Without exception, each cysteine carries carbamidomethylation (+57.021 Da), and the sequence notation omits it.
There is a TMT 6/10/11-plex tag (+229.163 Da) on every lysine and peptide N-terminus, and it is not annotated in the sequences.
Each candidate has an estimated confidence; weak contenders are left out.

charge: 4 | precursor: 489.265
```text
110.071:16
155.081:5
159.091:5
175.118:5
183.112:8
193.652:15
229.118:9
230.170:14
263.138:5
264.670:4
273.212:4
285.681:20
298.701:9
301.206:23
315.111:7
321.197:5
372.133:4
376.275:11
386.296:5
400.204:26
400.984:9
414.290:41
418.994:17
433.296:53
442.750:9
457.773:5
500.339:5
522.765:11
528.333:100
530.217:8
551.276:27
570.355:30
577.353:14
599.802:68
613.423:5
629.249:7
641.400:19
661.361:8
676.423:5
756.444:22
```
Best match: AINLDPGCGWAHGK (almost certain)
Matched intensity: 80%
Cleavages seen: 11 of 13
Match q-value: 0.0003
Observed mass: 1953.031 Da
Stretches of unproven order: L4-D5, G9-W10
Ion assignments: imm H (110.071), internal PG (155.081), imm W (159.091), internal LD (229.118), intact tag (230.170), a1 (273.212), y3²⁺ (285.681), b1 (301.206), internal PGC (315.111), y4²⁺ (321.197), internal PGCG (372.133), y1 (376.275), a2 (386.296), y9³⁺ (400.204), b2 (414.290), y2 (433.296), y6²⁺ (442.750), a3 (500.339), y7²⁺ (522.765), b3 (528.333), y8²⁺ (551.276), y3 (570.355), y9²⁺ (599.802), internal PGCGWA (629.249), b5 (756.444)

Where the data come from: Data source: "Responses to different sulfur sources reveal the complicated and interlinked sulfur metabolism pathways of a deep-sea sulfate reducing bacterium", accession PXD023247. The material is from Oceanidesulfovibrio marinus. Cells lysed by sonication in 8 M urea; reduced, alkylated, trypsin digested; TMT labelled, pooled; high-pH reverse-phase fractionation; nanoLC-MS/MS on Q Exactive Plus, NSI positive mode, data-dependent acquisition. Sample details: run type: fraction series; strain: CS1; material: cells. The enzyme used for digestion was trypsin. Mass spectrometer Q Exactive Plus, fragmentation HCD.